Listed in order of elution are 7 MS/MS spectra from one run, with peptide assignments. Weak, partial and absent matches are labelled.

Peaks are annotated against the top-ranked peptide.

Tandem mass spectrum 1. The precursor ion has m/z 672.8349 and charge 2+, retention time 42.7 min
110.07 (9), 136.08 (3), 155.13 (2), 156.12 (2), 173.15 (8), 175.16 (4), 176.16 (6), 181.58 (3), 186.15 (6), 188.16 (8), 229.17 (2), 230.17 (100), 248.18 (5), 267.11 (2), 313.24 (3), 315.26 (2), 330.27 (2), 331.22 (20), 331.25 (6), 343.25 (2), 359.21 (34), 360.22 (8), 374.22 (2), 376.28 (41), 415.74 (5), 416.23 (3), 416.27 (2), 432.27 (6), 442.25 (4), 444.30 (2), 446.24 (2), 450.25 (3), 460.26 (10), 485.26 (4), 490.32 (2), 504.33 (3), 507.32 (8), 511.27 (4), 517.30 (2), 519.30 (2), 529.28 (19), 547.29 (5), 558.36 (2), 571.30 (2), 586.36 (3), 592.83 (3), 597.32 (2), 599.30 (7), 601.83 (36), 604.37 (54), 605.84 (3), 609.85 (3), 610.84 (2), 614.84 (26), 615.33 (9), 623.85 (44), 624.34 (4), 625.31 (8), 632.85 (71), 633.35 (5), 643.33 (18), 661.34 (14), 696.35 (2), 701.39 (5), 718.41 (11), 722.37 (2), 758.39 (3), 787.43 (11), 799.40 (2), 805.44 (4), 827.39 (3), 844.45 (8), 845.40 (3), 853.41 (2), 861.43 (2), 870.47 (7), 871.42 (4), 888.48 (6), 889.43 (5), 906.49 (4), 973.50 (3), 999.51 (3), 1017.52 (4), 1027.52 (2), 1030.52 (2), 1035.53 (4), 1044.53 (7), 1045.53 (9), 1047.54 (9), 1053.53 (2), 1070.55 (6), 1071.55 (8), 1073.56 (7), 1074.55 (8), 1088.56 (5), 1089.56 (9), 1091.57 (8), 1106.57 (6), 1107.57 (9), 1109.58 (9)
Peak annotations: y1 +K[TMT6plex] (376.28), y2 +M (507.32), y3 +P (604.37), y4 +N (718.41), b1 +[TMT6plex]-E (359.21), b2 +T (460.26), y3-H2O (586.36), y4-NH3 (701.39), y5-H3PO4 (787.43), y6-H3PO4 (888.48), b2-H2O (442.25), b3-H3PO4 (529.28), b4-H3PO4 (643.33), b6-H3PO4 (871.42), a1 (331.22), a2 (432.27), precursor-H3PO4++ (623.85), intact tag (230.17)
Putative IDs: {"[TMT6plex]-ETS[Phospho]NPMK[TMT6plex]": "probable", "[TMT6plex]-ET[Phospho]SNPMK[TMT6plex]": "unlikely"}
Positional isomers that this scan does not fully resolve.
Mass error: -0.7 ppm; Bonds covered: 6 of 6; Taxon: Plasmodium falciparum; Stretches of unproven order: none

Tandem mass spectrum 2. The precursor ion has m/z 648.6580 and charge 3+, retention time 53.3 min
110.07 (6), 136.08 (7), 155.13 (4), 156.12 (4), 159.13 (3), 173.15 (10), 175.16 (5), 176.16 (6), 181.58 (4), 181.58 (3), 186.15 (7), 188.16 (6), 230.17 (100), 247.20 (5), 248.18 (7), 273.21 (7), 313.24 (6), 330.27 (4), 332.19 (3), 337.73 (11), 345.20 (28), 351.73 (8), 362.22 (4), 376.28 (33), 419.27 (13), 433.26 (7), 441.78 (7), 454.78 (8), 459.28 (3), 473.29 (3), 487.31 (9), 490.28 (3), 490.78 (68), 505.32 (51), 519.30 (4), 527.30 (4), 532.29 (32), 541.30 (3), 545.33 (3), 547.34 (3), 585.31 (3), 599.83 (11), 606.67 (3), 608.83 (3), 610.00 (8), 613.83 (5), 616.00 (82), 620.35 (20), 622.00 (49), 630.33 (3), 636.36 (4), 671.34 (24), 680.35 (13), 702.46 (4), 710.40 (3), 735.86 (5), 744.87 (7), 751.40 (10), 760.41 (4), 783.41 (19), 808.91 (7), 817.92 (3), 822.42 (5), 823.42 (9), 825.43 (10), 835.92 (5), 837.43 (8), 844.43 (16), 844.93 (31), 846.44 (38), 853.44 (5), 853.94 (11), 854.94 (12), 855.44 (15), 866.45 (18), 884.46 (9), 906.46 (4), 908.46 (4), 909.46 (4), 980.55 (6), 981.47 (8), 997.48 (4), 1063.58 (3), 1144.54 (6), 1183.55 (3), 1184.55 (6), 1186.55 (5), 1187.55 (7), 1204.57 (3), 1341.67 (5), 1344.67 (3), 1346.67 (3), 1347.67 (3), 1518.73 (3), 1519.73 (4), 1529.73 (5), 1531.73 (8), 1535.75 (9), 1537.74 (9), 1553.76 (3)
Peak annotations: y1 +K[TMT6plex] (376.28), y2 +E (505.32), y3 +D (620.35), y4 +Y (783.41), b1 +[TMT6plex]-D (345.20), b2 +K[TMT6plex] (702.46), b2++ (351.73), b3++ +Y (433.26), b4 +D (980.55), b4++ (490.78), y2-H2O (487.31), y5-H3PO4 (866.45), y6-H3PO4 (981.47), y8-H3PO4++ (751.40), b5-H3PO4 (1063.58), b5-NH3 (1144.54), b5-H3PO4++ (532.29), b6-H3PO4++ (613.83), b7-H3PO4 (1341.67), b7-H3PO4++ (671.34), b8-H3PO4++ (735.86), precursor-H3PO4+++ (616.00), int. K[TMT6plex]YD (636.36), imm. Y (136.08), intact tag (230.17)
Putative IDs: {"[TMT6plex]-DK[TMT6plex]YDT[Phospho]YDEK[TMT6plex]": "confident"}
Mass error: -0.6 ppm; Bonds covered: 8 of 8; Taxon: Plasmodium falciparum; Stretches of unproven order: none

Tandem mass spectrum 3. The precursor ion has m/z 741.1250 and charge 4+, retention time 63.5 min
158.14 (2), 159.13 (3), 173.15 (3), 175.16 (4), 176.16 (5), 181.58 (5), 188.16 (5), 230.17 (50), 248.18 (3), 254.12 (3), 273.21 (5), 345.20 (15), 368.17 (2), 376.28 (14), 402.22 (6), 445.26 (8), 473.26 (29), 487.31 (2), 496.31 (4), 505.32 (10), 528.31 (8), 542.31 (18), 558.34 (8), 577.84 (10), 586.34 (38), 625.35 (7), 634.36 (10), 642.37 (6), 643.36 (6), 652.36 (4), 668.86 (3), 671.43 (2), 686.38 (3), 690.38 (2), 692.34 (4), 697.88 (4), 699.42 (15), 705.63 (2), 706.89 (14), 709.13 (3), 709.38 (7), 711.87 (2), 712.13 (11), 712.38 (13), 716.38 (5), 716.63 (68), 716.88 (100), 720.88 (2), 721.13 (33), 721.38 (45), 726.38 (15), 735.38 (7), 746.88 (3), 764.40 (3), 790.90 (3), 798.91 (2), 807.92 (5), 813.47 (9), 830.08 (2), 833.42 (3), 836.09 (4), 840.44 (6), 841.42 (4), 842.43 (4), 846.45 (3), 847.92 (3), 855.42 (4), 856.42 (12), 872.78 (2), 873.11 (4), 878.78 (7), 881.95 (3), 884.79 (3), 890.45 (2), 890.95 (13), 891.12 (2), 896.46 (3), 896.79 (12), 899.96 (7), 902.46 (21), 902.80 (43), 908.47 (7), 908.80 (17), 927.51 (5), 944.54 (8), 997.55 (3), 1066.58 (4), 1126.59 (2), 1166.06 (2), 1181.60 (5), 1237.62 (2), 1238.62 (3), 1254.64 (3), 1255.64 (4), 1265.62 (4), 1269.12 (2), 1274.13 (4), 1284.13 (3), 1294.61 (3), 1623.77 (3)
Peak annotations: y1 +K[TMT6plex] (376.28), y2 +E (505.32), y3 +E (634.36), y4++ +K[TMT6plex] (496.31), y5++ +Y (577.84), y6++ +E (642.37), y7++ +E (706.89), y8++ +D (764.40), y9++ +S (807.92), b1 +[TMT6plex]-D (345.20), b2 +G (402.22), b3 +A (473.26), b4 +I (586.34), b5 +I (699.42), b6 +N (813.47), b7 +N (927.51), b8++ +R (542.31), y2-H2O (487.31), y7-H2O++ (697.88), y9-H2O++ (798.91), y10-H3PO4++ (842.43), y11-H3PO4++ (890.95), b8-NH3 (1066.58), b10-H3PO4++ (625.35), b11-H3PO4++ (668.86), b12-H3PO4++ (726.38), b13-H3PO4++ (790.90), b14-H3PO4++ (855.42), a3 (445.26), a4 (558.34), a5 (671.43), precursor-H3PO4++++ (716.63), intact tag (230.17), precursor-H3PO4++++ iso1 (716.88)
Putative IDs: {"[TMT6plex]-DGAIINNRPS[Phospho]SDEEYK[TMT6plex]EEK[TMT6plex]": "probable", "[TMT6plex]-DGAIINNRPSS[Phospho]DEEYK[TMT6plex]EEK[TMT6plex]": "unlikely"}
Positional isomers that this scan does not fully resolve.
Mass error: -0.9 ppm; Bonds covered: 17 of 18; Taxon: Plasmodium falciparum; Stretches of unproven order: P9-S10

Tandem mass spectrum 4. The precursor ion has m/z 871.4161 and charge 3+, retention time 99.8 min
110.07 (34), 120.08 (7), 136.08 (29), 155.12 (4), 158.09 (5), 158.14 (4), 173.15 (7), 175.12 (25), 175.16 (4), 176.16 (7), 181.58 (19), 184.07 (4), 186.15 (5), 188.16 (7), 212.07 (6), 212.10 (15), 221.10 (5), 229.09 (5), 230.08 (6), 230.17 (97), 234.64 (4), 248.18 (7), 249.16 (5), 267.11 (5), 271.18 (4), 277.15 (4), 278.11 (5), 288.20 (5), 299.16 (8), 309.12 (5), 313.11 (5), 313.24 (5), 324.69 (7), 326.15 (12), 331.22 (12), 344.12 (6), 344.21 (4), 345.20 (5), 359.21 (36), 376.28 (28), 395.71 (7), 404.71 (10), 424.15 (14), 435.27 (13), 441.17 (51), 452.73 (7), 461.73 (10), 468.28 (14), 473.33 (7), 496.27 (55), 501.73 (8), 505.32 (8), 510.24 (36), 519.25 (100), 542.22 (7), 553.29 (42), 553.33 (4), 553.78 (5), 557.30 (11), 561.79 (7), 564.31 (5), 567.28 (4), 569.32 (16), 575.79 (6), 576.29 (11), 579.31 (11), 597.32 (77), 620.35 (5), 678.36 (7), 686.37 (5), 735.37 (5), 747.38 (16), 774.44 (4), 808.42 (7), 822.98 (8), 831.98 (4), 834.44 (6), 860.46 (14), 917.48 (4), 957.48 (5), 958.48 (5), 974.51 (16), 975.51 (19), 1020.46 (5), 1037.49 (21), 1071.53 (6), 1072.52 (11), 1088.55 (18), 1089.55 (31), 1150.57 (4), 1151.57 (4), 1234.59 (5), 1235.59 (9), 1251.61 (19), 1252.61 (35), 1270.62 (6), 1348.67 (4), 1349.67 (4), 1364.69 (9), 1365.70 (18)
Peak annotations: y1 +R (175.12), y2 +I (288.20), y3 +F (435.27), y4 +E (564.31), y5 +N (678.36), b1 +[TMT6plex]-E (359.21), b2 +H (496.27), b3 +T (597.32), b3++ (299.16), b5 +PN (808.42), b5++ (404.71), b6++ +N (461.73), b7 +D (1037.49), b7++ (519.25), b8 +I (1150.57), b8++ (575.79), y1-NH3 (158.09), y2-NH3 (271.18), y6-H3PO4 (747.38), y7-H3PO4 (860.46), y8-H3PO4 (974.51), y9-H3PO4 (1088.55), y10-H3PO4 (1251.61), y11-H3PO4 (1364.69), b3-H2O (579.31), b5-H2O++ (395.71), b6-H2O++ (452.73), b7-NH3 (1020.46), b7-H2O++ (510.24), a1 (331.22), a2 (468.28), a3 (569.32), int. PN (212.10), int. NN (229.09), int. ND (230.08), int. YN (278.11), int. PNN (326.15), int. NND (344.12), int. PNND (441.17), imm. H (110.07), imm. F (120.08), imm. Y (136.08), intact tag (230.17), y8-H3PO4 iso1 (975.51), b8 iso1 (1151.57)
Putative IDs: {"[TMT6plex]-EHTPNNDILYNNIS[Phospho]NEFIR": "confident"}
Mass error: -0.2 ppm; Bonds covered: 12 of 18; Taxon: Plasmodium falciparum; Stretches of unproven order: P4-N5, L9-S14

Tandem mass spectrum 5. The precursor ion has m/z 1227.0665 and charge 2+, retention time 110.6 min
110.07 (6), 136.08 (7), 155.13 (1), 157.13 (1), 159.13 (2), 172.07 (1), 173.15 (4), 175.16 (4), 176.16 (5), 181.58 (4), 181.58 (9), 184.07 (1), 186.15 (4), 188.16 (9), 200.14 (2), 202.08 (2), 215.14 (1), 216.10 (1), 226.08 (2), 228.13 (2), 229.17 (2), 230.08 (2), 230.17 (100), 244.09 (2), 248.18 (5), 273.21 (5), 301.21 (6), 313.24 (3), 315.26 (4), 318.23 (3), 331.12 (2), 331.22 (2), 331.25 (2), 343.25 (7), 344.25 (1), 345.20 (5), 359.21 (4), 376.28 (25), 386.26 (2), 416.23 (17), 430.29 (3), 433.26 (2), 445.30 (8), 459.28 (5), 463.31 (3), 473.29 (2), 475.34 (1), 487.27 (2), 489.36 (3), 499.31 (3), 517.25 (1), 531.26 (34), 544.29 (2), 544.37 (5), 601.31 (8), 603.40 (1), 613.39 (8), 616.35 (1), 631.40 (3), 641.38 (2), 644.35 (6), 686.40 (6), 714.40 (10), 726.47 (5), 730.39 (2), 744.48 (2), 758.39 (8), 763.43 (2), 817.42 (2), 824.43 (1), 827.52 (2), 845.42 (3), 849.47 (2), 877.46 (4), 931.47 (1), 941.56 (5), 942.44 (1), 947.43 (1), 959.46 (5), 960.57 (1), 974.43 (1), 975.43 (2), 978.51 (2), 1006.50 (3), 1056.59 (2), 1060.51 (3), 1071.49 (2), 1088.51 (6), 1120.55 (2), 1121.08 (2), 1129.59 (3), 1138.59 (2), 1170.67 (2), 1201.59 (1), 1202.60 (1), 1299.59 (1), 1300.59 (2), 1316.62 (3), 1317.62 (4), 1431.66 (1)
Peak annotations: y1 +K[TMT6plex] (376.28), b1 +[TMT6plex]-A (301.21), b2 +D (416.23), b3 +D (531.26), b4 +L (644.35), b5 +N (758.39), b6 +S (845.42), b7 +N (959.46), b8 +E (1088.51), b9 +L (1201.59), b10 +D (1316.62), y2-H3PO4 (445.30), y3-H3PO4 (544.37), y4-H3PO4 (631.40), y5-H3PO4 (744.48), b7-NH3 (942.44), b8-NH3 (1071.49), b10-NH3 (1299.59), a1 (273.21), a4 (616.35), a5 (730.39), a6 (817.42), a7 (931.47), a8 (1060.51), int. SNE (331.12), intact tag (230.17), b9 iso1 (1202.60), b10-NH3 iso1 (1300.59)
Putative IDs: {"[TMT6plex]-ADDLNSNELDNT[Phospho]LSVS[Phospho]K[TMT6plex]": "likely", "[TMT6plex]-ADDLNSNELDNT[Phospho]LS[Phospho]VSK[TMT6plex]": "unlikely"}
Positional isomers that this scan does not fully resolve.
Taxon: Plasmodium falciparum

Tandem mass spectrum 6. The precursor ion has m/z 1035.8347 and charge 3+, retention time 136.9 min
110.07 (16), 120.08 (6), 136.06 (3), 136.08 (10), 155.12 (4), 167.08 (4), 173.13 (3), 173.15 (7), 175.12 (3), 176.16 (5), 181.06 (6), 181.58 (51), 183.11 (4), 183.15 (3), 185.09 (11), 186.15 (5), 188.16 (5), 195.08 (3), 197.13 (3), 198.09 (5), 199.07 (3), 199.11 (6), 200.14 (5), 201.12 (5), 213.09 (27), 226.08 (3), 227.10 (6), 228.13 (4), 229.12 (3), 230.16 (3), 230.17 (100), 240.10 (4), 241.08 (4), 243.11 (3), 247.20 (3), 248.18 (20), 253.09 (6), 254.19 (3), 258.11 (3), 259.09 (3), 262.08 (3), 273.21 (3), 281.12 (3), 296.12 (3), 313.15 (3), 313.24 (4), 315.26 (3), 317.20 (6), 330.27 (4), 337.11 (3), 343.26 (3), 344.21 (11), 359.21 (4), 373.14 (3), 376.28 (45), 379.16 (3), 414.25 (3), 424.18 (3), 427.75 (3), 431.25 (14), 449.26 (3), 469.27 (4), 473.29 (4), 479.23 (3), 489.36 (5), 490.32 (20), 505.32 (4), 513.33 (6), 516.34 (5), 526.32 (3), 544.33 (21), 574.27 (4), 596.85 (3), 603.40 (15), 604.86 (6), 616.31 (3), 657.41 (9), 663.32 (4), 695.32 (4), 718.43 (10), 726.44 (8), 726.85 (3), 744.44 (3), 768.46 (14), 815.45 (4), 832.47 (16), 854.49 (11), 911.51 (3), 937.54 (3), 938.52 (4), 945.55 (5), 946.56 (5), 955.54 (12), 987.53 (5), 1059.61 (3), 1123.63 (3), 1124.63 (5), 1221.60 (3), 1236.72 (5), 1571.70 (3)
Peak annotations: y1 +K[TMT6plex] (376.28), y2 +N (490.32), y3 +I (603.40), y4 +D (718.43), y5 +N (832.47), y6 +I (945.55), b1 +[TMT6plex]-N (344.21), b2 +S (431.25), b3 +I (544.33), b4 +L (657.41), y5-NH3 (815.45), b3-H2O (526.32), b5-H3PO4 (726.44), b6-H3PO4 (854.49), b7-H3PO4 (955.54), b9-H3PO4 (1221.60), a3 (516.34), int. GDAE (373.14), intact tag (230.17), y6 iso1 (946.56)
Putative IDs: {"[TMT6plex]-NSILS[Phospho]QTVS[Phospho]LNGDAEQNINDINK[TMT6plex]": "possible", "[TMT6plex]-NSILSQT[Phospho]VS[Phospho]LNGDAEQNINDINK[TMT6plex]": "possible"}
Positional isomers that this scan does not fully resolve.
Taxon: Plasmodium falciparum

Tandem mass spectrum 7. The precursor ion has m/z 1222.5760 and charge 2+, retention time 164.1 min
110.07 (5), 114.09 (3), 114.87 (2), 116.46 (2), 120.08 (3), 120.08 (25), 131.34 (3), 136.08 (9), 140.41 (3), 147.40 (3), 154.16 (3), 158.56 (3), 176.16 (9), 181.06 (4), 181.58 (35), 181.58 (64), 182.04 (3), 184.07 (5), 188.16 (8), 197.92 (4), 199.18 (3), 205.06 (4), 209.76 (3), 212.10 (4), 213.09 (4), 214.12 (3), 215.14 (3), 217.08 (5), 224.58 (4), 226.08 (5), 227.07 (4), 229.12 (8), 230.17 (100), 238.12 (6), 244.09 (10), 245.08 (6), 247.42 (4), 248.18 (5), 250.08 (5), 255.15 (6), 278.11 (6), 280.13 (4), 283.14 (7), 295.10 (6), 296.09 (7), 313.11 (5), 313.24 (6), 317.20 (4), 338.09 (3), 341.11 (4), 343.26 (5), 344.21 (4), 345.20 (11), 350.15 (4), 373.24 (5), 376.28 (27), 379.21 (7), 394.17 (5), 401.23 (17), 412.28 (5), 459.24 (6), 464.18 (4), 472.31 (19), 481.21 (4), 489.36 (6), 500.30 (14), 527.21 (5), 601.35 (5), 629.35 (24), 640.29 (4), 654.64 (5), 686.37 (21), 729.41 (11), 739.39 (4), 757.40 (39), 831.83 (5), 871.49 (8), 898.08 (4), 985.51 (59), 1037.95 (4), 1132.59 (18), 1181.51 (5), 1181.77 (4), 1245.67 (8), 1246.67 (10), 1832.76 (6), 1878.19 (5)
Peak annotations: b2 +[TMT6plex]-GN (401.23), b3 +V (500.30), b4 +E (629.35), b5 +G (686.37), b6 +A (757.40), b8 +ID (985.51), b9 +F (1132.59), b10 +L (1245.67), y2-H2O (217.08), b6-H2O (739.39), a2 (373.24), a3 (472.31), a4 (601.35), a6 (729.41), imm. F (120.08), intact tag (230.17), b10 iso1 (1246.67)
Putative IDs: {"[TMT6plex]-GNVEGAIDFLLLDES[Phospho]NVNES": "probable"}
Mass error: +0.6 ppm; Bonds covered: 8 of 19; Taxon: Plasmodium falciparum; Stretches of unproven order: G1-N2, I7-D8, L11-S20

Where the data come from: Taxon: Plasmodium falciparum 3D7. The enzyme used for digestion was trypsin. Acquired on Orbitrap Eclipse with HCD.